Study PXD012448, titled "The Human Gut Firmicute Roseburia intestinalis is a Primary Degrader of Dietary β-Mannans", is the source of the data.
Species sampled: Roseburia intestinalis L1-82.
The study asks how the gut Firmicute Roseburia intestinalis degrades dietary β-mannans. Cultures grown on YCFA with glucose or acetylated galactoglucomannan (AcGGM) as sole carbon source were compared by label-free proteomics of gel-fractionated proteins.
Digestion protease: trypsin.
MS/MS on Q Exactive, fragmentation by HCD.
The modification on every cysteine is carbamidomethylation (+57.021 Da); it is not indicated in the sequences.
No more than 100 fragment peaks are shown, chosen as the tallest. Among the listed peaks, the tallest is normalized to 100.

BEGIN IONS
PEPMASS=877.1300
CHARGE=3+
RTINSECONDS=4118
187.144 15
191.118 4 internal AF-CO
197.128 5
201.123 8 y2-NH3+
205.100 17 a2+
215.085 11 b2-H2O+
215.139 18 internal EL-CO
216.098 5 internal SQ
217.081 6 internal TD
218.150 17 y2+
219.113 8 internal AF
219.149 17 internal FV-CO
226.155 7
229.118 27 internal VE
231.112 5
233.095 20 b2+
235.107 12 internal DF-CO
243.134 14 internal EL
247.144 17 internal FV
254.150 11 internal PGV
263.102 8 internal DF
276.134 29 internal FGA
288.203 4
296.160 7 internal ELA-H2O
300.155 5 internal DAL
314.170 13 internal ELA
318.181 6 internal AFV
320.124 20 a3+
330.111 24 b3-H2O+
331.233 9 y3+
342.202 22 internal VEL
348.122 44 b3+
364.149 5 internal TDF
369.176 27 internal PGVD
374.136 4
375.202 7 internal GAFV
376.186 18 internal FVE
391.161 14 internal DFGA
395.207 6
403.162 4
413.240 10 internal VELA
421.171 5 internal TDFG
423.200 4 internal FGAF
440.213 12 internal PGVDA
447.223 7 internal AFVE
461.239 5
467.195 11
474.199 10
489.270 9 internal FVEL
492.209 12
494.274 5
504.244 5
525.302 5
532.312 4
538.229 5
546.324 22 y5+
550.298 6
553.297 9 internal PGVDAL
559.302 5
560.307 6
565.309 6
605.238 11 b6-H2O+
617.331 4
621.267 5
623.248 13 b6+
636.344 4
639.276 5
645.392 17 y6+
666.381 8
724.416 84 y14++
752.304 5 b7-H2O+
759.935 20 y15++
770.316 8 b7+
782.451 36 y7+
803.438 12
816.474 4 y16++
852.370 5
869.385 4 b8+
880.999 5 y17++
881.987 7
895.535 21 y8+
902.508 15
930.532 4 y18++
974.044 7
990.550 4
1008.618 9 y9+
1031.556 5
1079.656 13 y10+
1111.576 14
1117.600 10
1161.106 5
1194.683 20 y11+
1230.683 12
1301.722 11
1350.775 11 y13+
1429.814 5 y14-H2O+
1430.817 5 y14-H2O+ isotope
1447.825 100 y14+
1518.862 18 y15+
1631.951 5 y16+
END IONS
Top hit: MTDFGAFVELAPGVDALLHVSQIAK
How sure: very strong
Other contenders: none
Mods: none | Molecular formula: C120H189N29O35S | Backbone bonds with an ion: 18 of 24 | Order not fixed by the main ion series: M1-T2, F4-A6, G13-V14, S21-Q22, A24-K25